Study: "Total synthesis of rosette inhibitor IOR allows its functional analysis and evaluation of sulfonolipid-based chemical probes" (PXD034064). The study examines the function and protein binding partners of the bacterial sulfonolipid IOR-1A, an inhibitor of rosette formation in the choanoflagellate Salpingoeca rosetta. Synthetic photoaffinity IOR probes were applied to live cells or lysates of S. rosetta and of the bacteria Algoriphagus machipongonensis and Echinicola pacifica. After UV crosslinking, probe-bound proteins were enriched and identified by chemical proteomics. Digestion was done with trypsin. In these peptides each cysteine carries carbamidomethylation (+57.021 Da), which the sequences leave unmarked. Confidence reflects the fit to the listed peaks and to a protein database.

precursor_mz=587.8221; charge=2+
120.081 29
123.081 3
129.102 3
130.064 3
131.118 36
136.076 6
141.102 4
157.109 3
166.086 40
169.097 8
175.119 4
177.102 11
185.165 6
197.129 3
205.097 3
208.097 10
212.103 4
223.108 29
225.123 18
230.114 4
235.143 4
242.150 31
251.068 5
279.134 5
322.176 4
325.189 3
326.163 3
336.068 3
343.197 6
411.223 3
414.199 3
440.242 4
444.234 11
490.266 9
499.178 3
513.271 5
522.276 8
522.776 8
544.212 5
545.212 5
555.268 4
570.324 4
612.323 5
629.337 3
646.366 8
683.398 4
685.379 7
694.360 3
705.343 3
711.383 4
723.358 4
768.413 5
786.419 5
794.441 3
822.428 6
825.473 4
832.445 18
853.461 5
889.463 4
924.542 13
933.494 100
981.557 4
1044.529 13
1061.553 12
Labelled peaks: {"F immonium": 120.081, "PA-CO internal": 141.102, "y1": 166.086, "PA internal": 169.097, "y2-H2O": 205.097, "QT-H2O internal": 212.103, "y2": 223.108, "b2-NH3": 225.123, "QT internal": 230.114, "b2": 242.150, "y3": 322.176, "b3-H2O": 325.189, "b3": 343.197, "WRP internal": 440.242, "TWR internal": 444.234, "y5": 490.266, "y9-H2O^2": 522.276, "y9-H2O^2+i": 522.776, "y6-NH3": 629.337, "y6": 646.366, "b5": 685.379, "a7": 825.473, "y7": 832.445, "b7": 853.461, "y8": 933.494, "y9-NH3": 1044.529, "y9": 1061.553}
Leading candidate: IQTWRPAVGF 99%
Modifications: none
Chemical formula: C56H83N15O13
Calculated monoisotopic mass: 1173.6295 Da
Error: +0.1 ppm
Share of listed intensity explained: 66%
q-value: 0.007
Protein's organism: Salpingoeca rosetta
Neutral mass: 1173.630 Da